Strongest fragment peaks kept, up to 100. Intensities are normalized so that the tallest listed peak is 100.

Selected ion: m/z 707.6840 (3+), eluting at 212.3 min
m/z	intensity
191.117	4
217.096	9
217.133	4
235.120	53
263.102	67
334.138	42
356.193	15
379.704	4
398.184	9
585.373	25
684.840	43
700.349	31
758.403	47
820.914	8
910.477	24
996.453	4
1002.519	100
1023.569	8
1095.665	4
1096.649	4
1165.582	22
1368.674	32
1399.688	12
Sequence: FDAFAGLPHYPFPGGQMLR (confidence 0.90)
Calculated mass: 2120.0302 Da
Mass error: -0.0 ppm
Share of listed intensity explained: 69%
Backbone bonds with an ion: 7 of 18
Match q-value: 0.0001
Species: Pseudomonas putida
Peak assignments:
758.403: y_7
379.704: y_7²⁺
1002.519: y_9
1165.582: y_10
1399.688: y_12
700.349: y_12²⁺
820.914: y_15²⁺
263.102: b_2
334.138: b_3
235.120: internal PH
398.184: internal PHY

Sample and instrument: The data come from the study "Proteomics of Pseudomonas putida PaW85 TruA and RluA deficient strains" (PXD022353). Taxonomy: Pseudomonas putida KT2440. Experimental condition: strain: PaW85 (KT2440 isogenic); material: whole cells; genotype: truA deletion; medium: M9 glucose + casamino acids; time: mid-log phase. Protein cleavage by trypsin. The peptides were measured on LTQ Orbitrap XL.